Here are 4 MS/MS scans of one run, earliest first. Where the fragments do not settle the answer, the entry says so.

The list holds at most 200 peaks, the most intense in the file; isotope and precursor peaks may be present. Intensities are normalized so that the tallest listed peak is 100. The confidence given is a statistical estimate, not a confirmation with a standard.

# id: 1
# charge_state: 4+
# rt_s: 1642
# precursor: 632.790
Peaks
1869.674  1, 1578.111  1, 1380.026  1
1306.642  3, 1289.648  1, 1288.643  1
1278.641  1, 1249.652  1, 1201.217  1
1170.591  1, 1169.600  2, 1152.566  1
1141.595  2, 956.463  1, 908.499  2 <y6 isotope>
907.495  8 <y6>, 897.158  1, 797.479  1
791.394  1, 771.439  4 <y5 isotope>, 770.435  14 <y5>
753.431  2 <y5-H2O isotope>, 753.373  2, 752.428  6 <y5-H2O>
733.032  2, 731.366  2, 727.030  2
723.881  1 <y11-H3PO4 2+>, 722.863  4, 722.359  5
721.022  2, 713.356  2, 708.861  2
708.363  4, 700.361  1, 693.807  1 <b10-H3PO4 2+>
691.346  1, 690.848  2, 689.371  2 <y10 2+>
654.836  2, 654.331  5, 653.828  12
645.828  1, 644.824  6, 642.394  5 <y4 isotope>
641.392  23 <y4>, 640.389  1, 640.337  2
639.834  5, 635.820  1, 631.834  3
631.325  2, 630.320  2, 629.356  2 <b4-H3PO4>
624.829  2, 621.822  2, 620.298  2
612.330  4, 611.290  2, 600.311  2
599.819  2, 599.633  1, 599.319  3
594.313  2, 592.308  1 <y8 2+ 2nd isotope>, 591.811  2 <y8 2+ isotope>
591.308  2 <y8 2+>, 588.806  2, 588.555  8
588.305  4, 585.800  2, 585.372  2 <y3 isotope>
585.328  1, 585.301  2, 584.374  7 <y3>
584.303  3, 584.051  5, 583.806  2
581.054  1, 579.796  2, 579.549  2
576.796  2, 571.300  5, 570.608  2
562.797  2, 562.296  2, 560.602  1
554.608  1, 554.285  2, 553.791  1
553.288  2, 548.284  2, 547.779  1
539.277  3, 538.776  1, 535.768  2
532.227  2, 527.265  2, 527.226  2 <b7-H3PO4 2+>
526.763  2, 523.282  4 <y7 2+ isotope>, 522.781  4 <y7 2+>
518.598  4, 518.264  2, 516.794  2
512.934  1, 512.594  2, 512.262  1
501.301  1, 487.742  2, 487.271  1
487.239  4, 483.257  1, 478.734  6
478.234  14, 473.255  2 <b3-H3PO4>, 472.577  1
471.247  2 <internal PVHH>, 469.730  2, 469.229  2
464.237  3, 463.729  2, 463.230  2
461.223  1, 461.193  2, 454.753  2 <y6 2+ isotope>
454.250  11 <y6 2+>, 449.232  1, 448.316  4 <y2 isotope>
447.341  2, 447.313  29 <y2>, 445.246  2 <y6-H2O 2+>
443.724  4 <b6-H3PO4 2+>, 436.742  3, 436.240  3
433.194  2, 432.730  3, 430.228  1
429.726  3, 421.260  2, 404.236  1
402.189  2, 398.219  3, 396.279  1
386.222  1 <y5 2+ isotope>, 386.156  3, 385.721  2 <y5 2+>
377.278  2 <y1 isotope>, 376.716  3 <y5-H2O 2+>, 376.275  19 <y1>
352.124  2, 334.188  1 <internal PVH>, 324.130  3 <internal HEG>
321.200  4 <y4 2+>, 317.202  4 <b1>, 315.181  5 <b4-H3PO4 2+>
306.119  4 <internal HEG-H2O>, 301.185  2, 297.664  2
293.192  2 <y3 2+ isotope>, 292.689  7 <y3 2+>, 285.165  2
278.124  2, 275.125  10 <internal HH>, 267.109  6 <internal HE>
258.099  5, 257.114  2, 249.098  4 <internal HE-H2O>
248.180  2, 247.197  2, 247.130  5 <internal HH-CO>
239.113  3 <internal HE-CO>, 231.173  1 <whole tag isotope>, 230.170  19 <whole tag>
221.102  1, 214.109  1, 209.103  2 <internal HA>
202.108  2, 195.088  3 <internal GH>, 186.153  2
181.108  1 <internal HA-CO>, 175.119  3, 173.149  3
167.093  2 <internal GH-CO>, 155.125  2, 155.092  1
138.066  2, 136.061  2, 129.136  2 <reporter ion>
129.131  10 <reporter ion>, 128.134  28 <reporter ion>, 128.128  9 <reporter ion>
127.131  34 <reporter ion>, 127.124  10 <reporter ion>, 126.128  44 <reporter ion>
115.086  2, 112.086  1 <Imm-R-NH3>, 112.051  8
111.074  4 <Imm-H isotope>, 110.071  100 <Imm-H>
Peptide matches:
- (tmt)-SS(ph)SRPC(cam)S(ph)PVHHHEGHAK(tmt) | 50%
- (tmt)-SSS(ph)RPC(cam)S(ph)PVHHHEGHAK(tmt) | 45%
The doubt is over which residue is modified.
Protein's organism: Homo sapiens; Observed mass: 2527.131 Da

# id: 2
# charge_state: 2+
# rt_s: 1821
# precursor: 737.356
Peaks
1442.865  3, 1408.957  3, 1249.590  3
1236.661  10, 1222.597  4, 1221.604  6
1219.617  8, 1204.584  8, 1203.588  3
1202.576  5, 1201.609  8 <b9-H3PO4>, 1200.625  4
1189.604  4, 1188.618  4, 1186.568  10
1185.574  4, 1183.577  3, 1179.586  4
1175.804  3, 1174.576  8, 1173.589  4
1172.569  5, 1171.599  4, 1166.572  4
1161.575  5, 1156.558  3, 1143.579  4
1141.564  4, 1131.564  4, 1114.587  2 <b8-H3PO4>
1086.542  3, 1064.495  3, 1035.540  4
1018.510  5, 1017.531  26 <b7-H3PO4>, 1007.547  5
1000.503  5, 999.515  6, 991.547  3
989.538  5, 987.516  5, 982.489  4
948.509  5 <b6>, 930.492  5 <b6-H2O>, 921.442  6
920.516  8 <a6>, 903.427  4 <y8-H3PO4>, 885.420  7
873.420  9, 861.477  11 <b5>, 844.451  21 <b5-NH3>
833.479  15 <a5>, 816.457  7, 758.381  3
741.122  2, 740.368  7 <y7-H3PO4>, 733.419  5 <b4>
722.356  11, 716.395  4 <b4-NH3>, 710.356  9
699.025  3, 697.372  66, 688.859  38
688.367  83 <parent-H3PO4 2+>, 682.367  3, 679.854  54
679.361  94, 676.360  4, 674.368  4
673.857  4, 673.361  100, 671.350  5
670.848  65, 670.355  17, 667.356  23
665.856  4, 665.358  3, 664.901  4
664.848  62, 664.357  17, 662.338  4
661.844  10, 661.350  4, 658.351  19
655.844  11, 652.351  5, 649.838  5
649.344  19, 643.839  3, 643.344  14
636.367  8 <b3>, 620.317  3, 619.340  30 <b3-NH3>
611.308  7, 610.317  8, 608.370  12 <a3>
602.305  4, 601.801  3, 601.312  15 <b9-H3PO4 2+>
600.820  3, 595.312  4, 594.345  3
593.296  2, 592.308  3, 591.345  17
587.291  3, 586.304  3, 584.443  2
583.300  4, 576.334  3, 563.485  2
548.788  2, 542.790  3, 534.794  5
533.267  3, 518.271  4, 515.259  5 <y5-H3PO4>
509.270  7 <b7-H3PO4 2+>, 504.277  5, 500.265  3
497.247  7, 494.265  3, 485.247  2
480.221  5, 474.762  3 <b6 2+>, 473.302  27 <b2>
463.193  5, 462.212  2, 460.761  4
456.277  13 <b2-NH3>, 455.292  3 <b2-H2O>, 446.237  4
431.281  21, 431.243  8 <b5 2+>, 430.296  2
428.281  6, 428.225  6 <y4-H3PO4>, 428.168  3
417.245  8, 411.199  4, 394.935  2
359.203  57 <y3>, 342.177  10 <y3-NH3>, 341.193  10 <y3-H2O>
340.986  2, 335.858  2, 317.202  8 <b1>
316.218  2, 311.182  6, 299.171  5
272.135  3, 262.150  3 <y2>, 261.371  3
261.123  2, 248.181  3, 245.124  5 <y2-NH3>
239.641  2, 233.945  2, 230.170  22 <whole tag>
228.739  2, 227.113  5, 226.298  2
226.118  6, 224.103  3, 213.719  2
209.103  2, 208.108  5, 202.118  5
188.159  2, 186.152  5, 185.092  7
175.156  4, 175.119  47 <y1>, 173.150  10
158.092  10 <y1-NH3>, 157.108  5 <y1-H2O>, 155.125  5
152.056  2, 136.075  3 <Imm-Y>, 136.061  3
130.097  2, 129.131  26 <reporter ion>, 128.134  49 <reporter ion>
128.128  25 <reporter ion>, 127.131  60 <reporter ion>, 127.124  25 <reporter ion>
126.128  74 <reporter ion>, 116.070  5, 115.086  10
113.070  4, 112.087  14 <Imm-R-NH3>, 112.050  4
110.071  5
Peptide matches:
- (tmt)-SRYPQSS(ph)PSR | 99%
Modifications: a TMT 6/10/11-plex tag on the N-terminus and phosphorylation on S7; Chemical formula: C56[13C]4H98N18[15N]O22P; Protein's organism: Homo sapiens; Observed mass: 1472.697 Da; Stretches of unproven order: none

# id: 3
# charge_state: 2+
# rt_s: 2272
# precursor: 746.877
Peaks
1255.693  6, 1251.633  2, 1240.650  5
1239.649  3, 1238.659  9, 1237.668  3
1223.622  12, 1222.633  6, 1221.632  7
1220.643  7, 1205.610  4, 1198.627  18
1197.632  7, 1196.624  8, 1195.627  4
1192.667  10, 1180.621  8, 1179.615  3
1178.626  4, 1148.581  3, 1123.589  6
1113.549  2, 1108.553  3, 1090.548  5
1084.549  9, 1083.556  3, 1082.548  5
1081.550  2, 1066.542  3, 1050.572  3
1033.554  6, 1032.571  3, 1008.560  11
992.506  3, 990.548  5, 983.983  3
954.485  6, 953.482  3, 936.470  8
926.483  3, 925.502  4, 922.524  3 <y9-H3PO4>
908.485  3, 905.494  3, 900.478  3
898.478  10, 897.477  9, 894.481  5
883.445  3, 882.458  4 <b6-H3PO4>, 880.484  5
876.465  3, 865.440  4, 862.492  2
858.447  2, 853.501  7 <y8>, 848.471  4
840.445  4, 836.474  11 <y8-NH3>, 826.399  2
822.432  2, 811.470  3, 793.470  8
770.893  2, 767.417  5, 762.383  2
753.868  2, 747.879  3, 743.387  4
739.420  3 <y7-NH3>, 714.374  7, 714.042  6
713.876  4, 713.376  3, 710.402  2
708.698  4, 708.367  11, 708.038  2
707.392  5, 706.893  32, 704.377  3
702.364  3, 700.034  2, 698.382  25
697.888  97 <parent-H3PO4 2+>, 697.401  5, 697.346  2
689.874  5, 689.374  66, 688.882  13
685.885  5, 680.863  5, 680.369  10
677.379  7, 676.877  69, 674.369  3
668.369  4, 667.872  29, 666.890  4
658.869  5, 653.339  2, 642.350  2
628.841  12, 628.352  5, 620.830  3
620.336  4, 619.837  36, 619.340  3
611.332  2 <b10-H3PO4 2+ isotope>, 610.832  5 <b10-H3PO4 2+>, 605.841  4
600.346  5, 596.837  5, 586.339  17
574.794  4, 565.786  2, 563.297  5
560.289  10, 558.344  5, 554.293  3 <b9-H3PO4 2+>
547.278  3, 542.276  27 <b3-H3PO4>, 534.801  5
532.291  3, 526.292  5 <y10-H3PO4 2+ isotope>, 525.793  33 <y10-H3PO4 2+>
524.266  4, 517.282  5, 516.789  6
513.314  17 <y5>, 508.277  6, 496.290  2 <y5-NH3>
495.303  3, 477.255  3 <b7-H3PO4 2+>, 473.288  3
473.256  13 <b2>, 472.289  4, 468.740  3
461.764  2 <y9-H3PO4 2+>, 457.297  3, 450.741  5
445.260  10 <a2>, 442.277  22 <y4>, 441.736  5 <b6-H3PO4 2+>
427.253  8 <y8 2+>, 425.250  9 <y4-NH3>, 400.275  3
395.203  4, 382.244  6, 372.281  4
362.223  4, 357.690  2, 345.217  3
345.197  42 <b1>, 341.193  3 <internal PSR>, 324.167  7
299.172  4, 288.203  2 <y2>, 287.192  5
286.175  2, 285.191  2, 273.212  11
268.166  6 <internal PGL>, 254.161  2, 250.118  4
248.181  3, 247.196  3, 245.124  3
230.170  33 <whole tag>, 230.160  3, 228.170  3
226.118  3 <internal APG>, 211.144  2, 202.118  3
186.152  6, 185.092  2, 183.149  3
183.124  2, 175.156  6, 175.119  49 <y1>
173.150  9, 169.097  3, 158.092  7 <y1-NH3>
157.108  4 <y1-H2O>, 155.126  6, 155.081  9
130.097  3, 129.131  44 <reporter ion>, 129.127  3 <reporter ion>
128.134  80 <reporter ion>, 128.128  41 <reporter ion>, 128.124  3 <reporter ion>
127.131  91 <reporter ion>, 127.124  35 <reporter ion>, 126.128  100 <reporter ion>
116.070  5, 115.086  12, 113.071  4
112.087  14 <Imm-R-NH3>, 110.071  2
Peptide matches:
- (tmt)-DQS(ph)PSRAPGLR | 99%
Modifications: a TMT 6/10/11-plex tag on the N-terminus and phosphorylation on S3; Chemical formula: C56[13C]4H103N19[15N]O22P; Protein's organism: Homo sapiens; Observed mass: 1491.739 Da; Stretches of unproven order: P4-R6, P8-G9

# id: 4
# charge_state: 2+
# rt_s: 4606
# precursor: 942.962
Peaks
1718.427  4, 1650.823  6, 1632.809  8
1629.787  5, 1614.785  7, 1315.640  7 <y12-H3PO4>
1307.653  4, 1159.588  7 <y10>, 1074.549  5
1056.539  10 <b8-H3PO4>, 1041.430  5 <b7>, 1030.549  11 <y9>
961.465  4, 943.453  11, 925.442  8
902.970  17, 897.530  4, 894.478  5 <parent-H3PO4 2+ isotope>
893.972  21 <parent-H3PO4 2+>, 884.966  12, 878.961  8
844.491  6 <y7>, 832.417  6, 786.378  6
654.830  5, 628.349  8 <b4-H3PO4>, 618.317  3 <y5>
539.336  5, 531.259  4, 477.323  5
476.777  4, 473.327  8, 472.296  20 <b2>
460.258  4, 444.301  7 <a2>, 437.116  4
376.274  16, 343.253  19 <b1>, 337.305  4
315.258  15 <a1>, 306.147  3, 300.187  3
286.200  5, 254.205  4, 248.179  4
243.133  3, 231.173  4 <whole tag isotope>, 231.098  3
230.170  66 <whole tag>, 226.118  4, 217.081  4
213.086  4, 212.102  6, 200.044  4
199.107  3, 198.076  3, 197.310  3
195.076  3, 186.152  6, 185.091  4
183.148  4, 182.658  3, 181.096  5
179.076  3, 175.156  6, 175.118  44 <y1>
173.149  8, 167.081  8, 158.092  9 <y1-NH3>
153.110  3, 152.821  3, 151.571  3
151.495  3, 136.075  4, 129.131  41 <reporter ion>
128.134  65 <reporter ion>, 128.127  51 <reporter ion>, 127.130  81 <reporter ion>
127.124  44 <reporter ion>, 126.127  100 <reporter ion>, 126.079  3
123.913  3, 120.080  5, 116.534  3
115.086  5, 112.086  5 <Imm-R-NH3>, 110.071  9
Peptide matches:
- (tmt)-LESS(ph)EGEIIQTVDR | 70%
- (tmt)-LES(ph)SEGEIIQTVDR | 30%
The doubt is over which residue is modified.
Protein's organism: Homo sapiens; Observed mass: 1883.909 Da

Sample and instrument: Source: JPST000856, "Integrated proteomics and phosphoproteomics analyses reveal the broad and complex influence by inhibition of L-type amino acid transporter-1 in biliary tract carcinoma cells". The sample was obtained from Homo sapiens. Conditions of this sample: strain: HuCCT1; material: biliary tract cancer cells; extract: IMAC phosphopeptide enrichment. Digested with trypsin. What were the spectra measured on? Q Exactive.